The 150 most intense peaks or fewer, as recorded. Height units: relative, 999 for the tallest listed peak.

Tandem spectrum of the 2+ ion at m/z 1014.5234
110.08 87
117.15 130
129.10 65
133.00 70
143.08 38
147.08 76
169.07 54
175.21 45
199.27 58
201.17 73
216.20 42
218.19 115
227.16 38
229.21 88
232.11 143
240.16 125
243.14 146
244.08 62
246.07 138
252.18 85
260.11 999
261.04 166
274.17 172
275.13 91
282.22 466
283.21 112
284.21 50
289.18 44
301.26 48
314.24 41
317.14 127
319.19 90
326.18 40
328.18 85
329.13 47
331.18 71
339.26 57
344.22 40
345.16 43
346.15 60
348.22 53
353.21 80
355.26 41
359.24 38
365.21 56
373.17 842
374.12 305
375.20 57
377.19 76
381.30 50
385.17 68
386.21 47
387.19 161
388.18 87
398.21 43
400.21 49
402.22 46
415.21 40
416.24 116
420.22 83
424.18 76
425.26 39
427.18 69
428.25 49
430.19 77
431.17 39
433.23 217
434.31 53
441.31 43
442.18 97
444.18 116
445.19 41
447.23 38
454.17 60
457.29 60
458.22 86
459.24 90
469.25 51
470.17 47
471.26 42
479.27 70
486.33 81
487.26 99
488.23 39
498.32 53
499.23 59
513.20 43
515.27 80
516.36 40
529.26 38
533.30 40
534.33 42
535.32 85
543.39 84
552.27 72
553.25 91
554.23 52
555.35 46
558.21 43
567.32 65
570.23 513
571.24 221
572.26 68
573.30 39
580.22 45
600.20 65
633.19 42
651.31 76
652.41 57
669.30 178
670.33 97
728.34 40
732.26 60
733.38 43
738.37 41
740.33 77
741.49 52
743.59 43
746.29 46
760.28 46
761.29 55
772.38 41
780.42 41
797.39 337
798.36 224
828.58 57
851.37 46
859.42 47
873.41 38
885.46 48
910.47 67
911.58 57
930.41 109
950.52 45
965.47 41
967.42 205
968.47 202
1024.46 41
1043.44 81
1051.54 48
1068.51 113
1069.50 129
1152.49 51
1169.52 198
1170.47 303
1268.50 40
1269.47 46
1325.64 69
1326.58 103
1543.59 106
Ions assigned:
m/z 147.08: y1
m/z 218.19: y2
m/z 319.19: y3
m/z 433.23: y4
m/z 570.23: y5
m/z 669.30: y6
m/z 740.33: y7
m/z 797.39: y8
m/z 910.47: y9
m/z 967.42: y10
m/z 1068.51: y11
m/z 1169.52: y12
m/z 1325.64: y14
m/z 260.11: b2
m/z 373.17: b3
m/z 486.33: b4
m/z 543.39: b5
m/z 760.28: b7
m/z 859.42: b8
m/z 129.10: y1-18
m/z 201.17: y2-17
m/z 415.21: y4-18
m/z 416.24: y4-17
m/z 552.27: y5-18
m/z 553.25: y5-17
m/z 651.31: y6-18
m/z 780.42: y8-17
m/z 1051.54: y11-17
m/z 1043.44: b10-18
m/z 232.11: a2
m/z 345.16: a3
m/z 458.22: a4
m/z 515.27: a5
m/z 732.26: a7
m/z 110.08: Imm-H
m/z 374.12: b3 13C
m/z 434.31: y4 13C
m/z 571.24: y5 13C
m/z 670.33: y6 13C
m/z 798.36: y8 13C
Peptide: VC(+57.02)LLGC(+57.02)GVTTGIGAVHNTAK [0.99]
Modified residues: carbamidomethylation on C2 and carbamidomethylation on C6 | Molecular formula: C85H146N26O27S2 | Precursor error: +1.5 ppm | Explained intensity: 45% | Cleavages seen: 18 of 19 | Order taken from the database: V1-C2

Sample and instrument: Proteolytic enzyme: trypsin. The mass spectrometer was Orbitrap Fusion Lumos. Fragment m/z values are accurate only to about 0.5.